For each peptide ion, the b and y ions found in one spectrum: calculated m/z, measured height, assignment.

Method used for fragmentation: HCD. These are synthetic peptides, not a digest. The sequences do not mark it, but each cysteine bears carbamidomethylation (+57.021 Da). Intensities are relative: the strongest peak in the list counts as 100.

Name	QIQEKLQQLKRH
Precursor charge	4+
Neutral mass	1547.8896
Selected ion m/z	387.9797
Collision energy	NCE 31
             m/e    rel. int. (%)            label
         156.077              100              y1+
         461.783               60             y7++
         440.273               34              y3+
         465.281               25           b11+++
         405.241               24             y6++
         525.830               22             y8++
         553.357               22              y4+
         681.415               21              y5+
         312.178               18              y2+
         590.352               15             y9++
         242.150               12              b2+
         350.889                9            y8+++
         654.381                9            y10++
         436.590                7           y10+++
         809.474                7              y6+
         277.182                6             y4++
         474.284                6           y11+++
         341.211                4             y5++
         627.346                3              b5+
         922.558                3              y7+

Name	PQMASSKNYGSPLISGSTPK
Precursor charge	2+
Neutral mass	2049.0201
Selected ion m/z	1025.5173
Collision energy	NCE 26
             m/e    rel. int. (%)            label
         576.299              100              y6+
        1320.679               78             y13+
         244.166               73              y2+
        1043.573               68             y11+
         912.962               65            y18++
         730.355               62              b7+
         899.520               59              y9+
        1151.515               52             b11+
         428.196               47              b4+
         226.119               37              b2+
        1206.636               37             y12+
         903.938               34            b18++
        1535.806               30             y15+
         357.159               29              b3+
         844.398               29              b8+
        1474.736               27             b14+
        1622.838               25             y16+
         345.213               16              y3+
         847.441               16            y17++
         489.267               15              y5+
         515.228               14              b5+
         689.383               12              y7+

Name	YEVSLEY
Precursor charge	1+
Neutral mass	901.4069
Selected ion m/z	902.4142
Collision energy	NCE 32
             m/e    rel. int. (%)            label
         293.113              100              b2+
         392.182               13              b3+
         479.214                8              b4+
         311.124                5              y2+
         182.081                3              y1+
         592.298                2              b5+
         424.208                1              y3+
         721.340                1              b6+

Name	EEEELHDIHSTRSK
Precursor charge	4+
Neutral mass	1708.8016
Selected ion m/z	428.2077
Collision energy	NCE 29
             m/e    rel. int. (%)            label
         578.326              100              y5+
         540.781               88             y9++
         398.551               54           y10+++
         358.196               50             y6++
         472.251               49             y8++
         360.856               43            y9+++
         414.738               43             y7++
         597.323               31            y10++
         484.579               29           y12+++
         259.092               19              b2+
         441.565               19           y11+++
         491.294               17              y4+
         715.385               16              y6+
         289.666               15             y5++
         276.828               14            y7+++
         661.844               10            y11++
         943.496                7              y8+
         828.469                6              y7+
         239.133                5            y6+++
         147.113                2              y1+
         315.170                2            y8+++
         378.168                2            b9+++
         390.246                2              y3+
         527.594                2           y13+++
         246.150                1             y4++

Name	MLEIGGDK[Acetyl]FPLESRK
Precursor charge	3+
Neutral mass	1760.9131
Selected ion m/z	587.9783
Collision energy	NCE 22
             m/e    rel. int. (%)            label
         759.402              100            y13++
         638.338               52            y11++
         694.880               42            y12++
         815.944               22            y14++
         245.132               19              b2+
         374.174               14              b3+
         609.828                7            y10++
         729.425                5              y6+
         487.258                3              b4+
         365.216                2             y6++
         523.803                1             y8++
         581.317                1             y9++
         886.434                1              b8+

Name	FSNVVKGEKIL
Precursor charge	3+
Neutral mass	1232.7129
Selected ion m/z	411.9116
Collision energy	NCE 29
             m/e    rel. int. (%)            label
         543.830              100            y10++
         687.440               39              y6+
         786.508               34              y7+
         132.102               27              y1+
         245.186               27              y2+
         559.345               27              y5+
         500.314               25             y9++
         235.108               18              b2+
         349.151               13              b3+
         393.758               11             y7++
         344.224               10             y6++
         448.219               10              b4+
         885.577               10              y8+
         373.281                8              y3+
         502.324                2              y4+
         861.446                2              b8+
         989.541                2              b9+
         732.404                1              b7+

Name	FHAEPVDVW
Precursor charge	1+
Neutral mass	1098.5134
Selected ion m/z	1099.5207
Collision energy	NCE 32
             m/e    rel. int. (%)            label
         285.135              100              b2+
         485.214               88              b4+
         356.172               79              b3+
         895.431               52              b8+
         615.314               38              y5+
         796.362               31              b7+
         681.336               10              b6+
         205.097                8              y1+
         582.267                6              b5+

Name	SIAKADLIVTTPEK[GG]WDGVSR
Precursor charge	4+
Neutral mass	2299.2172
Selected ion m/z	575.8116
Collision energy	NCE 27
             m/e    rel. int. (%)            label
         594.294              100             y9++
         699.404               37              b7+
         812.488               30              b8+
         644.818               24            y10++
         744.876               17            y12++
         695.341               14            y11++
         418.241               13              y4+
         533.268               10              y5+
         719.347                8              y6+
        1187.580                8              y9+
         201.123                6              b2+
         586.320                4              b6+
         911.556                4              b9+
         961.485                4              y7+
         262.151                3              y2+
         700.708                3           y18+++
         406.747                2             b8++
         456.282                2             b9++
         481.246                2             y7++
         506.806                2            b10++
        1090.528                2              y8+
         350.205                1             b7++
         361.219                1              y3+
         471.293                1              b5+
         801.418                1            y13++

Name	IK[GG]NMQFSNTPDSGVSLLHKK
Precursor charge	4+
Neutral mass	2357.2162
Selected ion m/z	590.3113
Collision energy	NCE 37
             m/e    rel. int. (%)            label
         590.838              100            y11++
         725.467               70              y6+
        1180.668               65             y11+
         412.267               55              y3+
         968.589               46              y9+
         729.371               43              b5+
         470.272               41              b3+
         601.313               41              b4+
         275.208               40              y2+
        1083.616               32             y10+
         525.351               29              y4+
         147.113               27              y1+
         881.557               27              y8+
         356.229               21              b2+
         484.798               20             y9++
         542.311               17            y10++
         641.362               15            y12++
         638.435               13              y5+
         876.440               12              b6+
         301.160               10             b4++
         815.433               10            y15++
         824.535               10              y7+
         365.189                9             b5++
         363.237                6             y6++
         698.383                6            y13++
         482.239                4             b7++
         638.311                4            b10++